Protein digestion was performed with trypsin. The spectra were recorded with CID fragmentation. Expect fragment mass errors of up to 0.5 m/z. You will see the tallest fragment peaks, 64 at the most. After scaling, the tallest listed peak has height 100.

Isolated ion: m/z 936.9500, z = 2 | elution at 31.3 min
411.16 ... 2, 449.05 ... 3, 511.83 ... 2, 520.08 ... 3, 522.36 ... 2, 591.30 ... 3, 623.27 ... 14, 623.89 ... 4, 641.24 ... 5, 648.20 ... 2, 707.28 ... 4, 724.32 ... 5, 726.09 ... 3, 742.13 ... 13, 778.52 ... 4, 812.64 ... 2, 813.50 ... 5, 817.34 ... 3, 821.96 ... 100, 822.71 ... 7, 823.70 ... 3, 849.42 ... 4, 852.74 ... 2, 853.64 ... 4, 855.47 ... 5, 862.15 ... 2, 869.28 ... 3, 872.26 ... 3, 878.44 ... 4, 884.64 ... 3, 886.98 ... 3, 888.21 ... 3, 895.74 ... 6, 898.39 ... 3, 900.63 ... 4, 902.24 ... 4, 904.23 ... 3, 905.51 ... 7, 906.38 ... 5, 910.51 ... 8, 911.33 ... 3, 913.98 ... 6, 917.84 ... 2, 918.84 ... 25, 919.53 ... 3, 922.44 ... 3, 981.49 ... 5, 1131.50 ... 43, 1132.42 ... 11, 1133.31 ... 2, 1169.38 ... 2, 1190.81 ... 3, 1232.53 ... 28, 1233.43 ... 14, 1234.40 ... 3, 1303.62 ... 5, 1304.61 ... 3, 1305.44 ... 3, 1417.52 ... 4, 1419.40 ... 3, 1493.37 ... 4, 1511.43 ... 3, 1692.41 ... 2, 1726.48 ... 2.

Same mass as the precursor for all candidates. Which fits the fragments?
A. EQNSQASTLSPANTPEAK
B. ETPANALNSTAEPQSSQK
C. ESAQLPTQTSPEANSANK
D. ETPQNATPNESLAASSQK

D fits best. b and y ions matched: 3 for A, 6 for B, 5 for C and 14 for D.

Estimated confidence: 0.99
Labelled peaks: {"449.05": "y4", "520.08": "y5", "591.30": "y6", "623.27": "b6-H2O", "641.24": "b6", "724.32": "b7-H2O", "742.13": "b7", "821.96": "y16++", "1131.50": "y11", "1132.42": "y11 13C", "1169.38": "b11", "1232.53": "y12", "1233.43": "y12 13C", "1303.62": "y13", "1304.61": "y13 13C"}